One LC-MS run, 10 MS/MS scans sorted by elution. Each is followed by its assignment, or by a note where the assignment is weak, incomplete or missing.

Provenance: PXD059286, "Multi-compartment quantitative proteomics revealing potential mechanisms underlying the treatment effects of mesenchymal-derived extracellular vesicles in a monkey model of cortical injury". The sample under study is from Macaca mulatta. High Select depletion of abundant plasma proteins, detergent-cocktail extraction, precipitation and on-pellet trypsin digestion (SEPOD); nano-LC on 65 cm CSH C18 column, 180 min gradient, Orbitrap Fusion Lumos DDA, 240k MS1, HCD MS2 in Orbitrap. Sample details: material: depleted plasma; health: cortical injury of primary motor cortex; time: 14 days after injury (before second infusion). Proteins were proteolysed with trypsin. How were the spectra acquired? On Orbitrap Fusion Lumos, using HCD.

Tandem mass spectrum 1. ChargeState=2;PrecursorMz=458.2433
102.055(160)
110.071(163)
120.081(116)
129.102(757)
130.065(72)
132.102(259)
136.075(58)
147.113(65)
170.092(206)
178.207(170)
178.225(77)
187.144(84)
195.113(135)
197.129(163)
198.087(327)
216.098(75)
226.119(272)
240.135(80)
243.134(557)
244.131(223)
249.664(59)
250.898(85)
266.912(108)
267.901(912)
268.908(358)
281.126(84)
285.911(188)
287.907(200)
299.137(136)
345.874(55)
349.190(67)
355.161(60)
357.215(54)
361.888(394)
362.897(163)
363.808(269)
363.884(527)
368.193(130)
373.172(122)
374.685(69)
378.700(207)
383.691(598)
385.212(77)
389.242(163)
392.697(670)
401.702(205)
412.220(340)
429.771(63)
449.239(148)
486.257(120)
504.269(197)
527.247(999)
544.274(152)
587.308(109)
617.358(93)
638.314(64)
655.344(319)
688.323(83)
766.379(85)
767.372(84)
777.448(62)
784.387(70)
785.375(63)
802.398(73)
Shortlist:
* QST(-h2o)LDKEL [likely]
* QS(-h2o)TLDKEL [long shot]
Assigned peaks under the best match:
102.055	imm E
132.102	y1
197.129	internal T(-h2o)L
198.087	b2-H2O
216.098	b2
243.134	y2-H2O
244.131	internal DK
281.126	b3-H2O
299.137	b3
355.161	internal DKE-H2O
357.215	internal LDK
373.172	internal DKE
383.691	b7-H2O++
385.212	y7-H2O++
389.242	y3
392.697	b7++
412.220	b4
449.239	precursor-H2O++
486.257	y4-H2O
504.269	y4
527.247	b5
617.358	y5
638.314	b6-NH3
655.344	b6
766.379	b7-H2O
784.387	b7

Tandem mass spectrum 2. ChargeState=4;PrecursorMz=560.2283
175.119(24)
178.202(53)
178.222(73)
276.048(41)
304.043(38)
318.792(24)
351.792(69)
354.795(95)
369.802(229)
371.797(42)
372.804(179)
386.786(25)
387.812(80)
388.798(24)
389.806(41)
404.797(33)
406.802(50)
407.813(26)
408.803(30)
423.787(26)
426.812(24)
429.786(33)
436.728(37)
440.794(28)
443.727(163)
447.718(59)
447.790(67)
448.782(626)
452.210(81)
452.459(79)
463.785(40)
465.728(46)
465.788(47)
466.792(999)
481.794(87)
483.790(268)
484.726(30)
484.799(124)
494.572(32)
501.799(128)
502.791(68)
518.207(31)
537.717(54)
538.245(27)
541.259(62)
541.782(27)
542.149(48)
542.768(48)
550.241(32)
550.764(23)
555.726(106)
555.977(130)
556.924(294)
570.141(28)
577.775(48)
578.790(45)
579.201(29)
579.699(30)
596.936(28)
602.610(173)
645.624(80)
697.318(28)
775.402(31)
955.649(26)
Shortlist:
* C(pyrocam)C(cam)EHGMRENPMRFSC(cam)QR [toss-up]
Assigned peaks:
175.119	y1
276.048	a2
304.043	b2
452.210	y14++++
452.459	y14++++ iso1
541.259	y8++
542.149	a4
550.241	y4
555.726	precursor-H2O++++
555.977	precursor-NH3++++
556.924	y13+++
570.141	b4
579.201	b9++
579.699	b9++ iso1
602.610	y14+++
645.624	y15+++

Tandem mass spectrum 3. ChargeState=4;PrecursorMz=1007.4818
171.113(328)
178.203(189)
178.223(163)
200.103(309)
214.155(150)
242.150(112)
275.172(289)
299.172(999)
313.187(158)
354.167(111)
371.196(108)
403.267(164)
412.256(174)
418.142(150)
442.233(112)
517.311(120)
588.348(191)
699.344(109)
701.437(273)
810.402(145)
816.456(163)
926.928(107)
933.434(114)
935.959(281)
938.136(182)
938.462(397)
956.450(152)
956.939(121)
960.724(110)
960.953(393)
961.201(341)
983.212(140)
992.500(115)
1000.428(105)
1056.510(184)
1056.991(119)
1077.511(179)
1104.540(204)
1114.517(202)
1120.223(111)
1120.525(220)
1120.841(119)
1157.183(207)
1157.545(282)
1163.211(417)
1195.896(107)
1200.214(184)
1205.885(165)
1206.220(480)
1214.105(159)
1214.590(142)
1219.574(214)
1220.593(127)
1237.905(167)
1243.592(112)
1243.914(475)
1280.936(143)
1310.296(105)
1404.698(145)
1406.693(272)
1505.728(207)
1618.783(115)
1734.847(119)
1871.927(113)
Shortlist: no reliable match

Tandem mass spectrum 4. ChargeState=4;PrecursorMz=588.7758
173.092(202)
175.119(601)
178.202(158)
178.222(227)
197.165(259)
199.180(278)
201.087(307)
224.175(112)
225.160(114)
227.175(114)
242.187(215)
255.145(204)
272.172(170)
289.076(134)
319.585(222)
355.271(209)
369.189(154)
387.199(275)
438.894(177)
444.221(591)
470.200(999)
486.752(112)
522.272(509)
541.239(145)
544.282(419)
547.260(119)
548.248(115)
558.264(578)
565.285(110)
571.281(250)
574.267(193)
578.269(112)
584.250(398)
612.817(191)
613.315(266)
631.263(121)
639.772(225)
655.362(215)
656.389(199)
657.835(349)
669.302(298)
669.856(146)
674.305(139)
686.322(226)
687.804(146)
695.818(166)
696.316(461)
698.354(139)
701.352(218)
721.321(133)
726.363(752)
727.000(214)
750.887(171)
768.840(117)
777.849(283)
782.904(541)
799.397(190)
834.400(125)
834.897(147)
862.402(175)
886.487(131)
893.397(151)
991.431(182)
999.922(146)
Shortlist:
* KLISVDTEHSNIYLQNGPDR and an iron(III) ion in place of three protons (+52.911 Da), position not fixed by the fragments [very likely]
Assigned peaks:
175.119	y1
224.175	b2-H2O
225.160	b2-NH3
242.187	b2
355.271	b3
369.189	y3-H2O
387.199	y3
444.221	y4
470.200	b8++
541.239	y5-NH3
558.264	y5
669.302	y6-NH3
686.322	y6
695.818	b12++

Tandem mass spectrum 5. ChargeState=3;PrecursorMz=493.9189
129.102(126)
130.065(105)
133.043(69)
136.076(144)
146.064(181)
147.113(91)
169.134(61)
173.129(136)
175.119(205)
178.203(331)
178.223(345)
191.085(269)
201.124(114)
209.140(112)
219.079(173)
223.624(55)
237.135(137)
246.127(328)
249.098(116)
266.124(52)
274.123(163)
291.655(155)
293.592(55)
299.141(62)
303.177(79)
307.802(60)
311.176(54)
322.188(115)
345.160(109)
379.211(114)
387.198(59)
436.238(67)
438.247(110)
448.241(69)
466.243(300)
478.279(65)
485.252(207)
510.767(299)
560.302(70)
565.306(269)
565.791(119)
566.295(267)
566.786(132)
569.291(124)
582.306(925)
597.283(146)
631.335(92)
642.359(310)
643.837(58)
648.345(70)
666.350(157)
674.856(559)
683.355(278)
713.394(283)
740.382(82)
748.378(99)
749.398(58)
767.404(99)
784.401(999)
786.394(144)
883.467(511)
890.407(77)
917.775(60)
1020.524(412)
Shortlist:
* MSLQHVTTPYFR [near certain]
Molecular formula: C67H102N18O18S | Bonds covered: 10 of 11 | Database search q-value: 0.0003 | Cleavage: one end was not made by the enzyme
Assigned peaks:
136.076	imm Y
173.129	internal SL-CO
175.119	y1
191.085	a2
201.124	internal SL
209.140	internal HV-CO
219.079	b2
237.135	internal HV
266.124	internal QH
291.655	y4++
299.141	b5++
322.188	y2
379.211	internal LQH
466.243	internal SLQH
478.279	internal LQHV
485.252	y3
510.767	y8++
565.791	y9-H2O++
569.291	a5
582.306	y4
597.283	b5
631.335	y10++
666.350	y11-NH3++
674.856	y11++
683.355	y5
784.401	y6
883.467	y7
1020.524	y8

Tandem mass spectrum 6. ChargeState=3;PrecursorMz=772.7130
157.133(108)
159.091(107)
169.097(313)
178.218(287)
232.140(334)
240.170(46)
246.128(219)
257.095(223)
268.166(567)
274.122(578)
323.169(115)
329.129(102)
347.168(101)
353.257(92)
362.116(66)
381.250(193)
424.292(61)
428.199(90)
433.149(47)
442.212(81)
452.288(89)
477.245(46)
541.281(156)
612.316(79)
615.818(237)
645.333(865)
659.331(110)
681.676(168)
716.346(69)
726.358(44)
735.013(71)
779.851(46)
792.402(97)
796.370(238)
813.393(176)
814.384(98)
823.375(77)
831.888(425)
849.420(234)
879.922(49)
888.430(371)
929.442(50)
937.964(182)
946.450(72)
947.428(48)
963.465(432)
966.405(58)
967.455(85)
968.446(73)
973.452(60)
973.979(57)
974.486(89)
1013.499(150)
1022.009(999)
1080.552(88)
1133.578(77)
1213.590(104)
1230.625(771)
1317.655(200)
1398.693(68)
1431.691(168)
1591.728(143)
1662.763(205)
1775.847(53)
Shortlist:
* IC(cam)PAVIAC(cam)NSPGINGFP(ox)GKDGR [likely]
Assigned peaks:
169.097	internal PA
232.140	y2
246.128	a2
268.166	internal PAV
274.122	b2
323.169	y6++
329.129	internal C(cam)PA
347.168	y3
362.116	internal C(cam)NS
381.250	internal PAVI
428.199	internal C(cam)PAV
433.149	internal AC(cam)NS
442.212	b4
452.288	internal PAVIA
541.281	b5
612.316	internal PAVIAC(cam)
615.818	y12++
645.333	y6
659.331	y13++
681.676	y20+++
716.346	y14++
735.013	y21+++
792.402	y7
796.370	y15++
823.375	y16-NH3++
831.888	y16++
849.420	y8
879.922	y17-NH3++
888.430	y17++
929.442	y18-NH3++
937.964	y18++
963.465	y9
1013.499	y20-NH3++
1022.009	y20++
1133.578	y11
1213.590	y12-NH3
1230.625	y12
1317.655	y13
1431.691	y14
1591.728	y15
1662.763	y16
1775.847	y17

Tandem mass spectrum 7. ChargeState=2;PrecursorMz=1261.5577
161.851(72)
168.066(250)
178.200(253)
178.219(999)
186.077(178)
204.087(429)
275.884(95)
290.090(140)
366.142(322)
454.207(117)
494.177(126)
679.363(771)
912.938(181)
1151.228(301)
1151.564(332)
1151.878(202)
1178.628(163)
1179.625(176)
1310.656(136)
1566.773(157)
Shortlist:
* C(cam)SYTEDAQC(cam)IDGTIEVPKC(cam)FK with an M+1 precursor [toss-up]
Assigned peaks:
454.207	y3
494.177	b4-H2O
679.363	y5
1178.628	y10
1179.625	y10 iso1
1566.773	y13

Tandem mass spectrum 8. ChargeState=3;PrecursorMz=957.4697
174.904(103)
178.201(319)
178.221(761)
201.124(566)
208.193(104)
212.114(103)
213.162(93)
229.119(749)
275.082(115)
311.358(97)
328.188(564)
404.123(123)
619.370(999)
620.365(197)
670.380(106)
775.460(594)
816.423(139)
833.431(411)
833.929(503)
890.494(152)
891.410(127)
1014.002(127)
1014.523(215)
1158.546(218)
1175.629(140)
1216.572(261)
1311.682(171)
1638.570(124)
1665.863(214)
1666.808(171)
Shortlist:
* DLVINC(cam)EVFDPQEHGNIN(deam)GVPPHLR [very likely]
Molecular formula: C125H192N36O40S | Bonds covered: 9 of 24 | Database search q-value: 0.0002
Assigned peaks:
201.124	a2
213.162	internal LV
229.119	b2
275.082	internal NC(cam)
328.188	b3
404.123	internal NC(cam)E
619.370	y5
775.460	y7
833.431	y15++
833.929	y15++ iso1
890.494	y8
1014.002	y18++
1158.546	y20++
1311.682	y12
1665.863	y15

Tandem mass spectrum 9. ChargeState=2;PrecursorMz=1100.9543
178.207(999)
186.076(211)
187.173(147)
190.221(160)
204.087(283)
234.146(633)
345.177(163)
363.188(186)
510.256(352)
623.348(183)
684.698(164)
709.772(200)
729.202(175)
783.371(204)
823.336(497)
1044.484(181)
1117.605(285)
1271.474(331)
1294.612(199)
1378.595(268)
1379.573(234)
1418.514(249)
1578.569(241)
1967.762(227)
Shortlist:
* M(ox)FGSSVTD(-h2o)C(cam)SSNFC(cam)LFESK [long shot]
* M(ox)FGS(-h2o)SVTDC(cam)SSNFC(cam)LFESK [long shot]
* M(ox)FGSS(-h2o)VTDC(cam)SSNFC(cam)LFESK [long shot]
* M(ox)FGSSVT(-h2o)DC(cam)SSNFC(cam)LFESK [long shot]
Assigned peaks under the best match:
234.146	y2
345.177	y3-H2O
363.188	y3
510.256	y4
623.348	y5
783.371	y6
823.336	b8
1044.484	y8
1271.474	b12
1378.595	y11
1578.569	b14
1967.762	b17

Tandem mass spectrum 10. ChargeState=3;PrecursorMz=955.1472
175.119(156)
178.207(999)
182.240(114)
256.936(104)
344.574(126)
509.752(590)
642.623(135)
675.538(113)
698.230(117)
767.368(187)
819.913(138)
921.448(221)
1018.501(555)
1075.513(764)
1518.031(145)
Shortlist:
* AGAAGSLLN(deam)FGSGVLSSGQLGPPGPPDAPDR [toss-up]
* AGAAGSLLNFGSGVLSSGQ(deam)LGPPGPPDAPDR [long shot]
Assigned peaks under the best match:
175.119	y1
509.752	y10++
767.368	y7
921.448	y9
1018.501	y10
1075.513	y11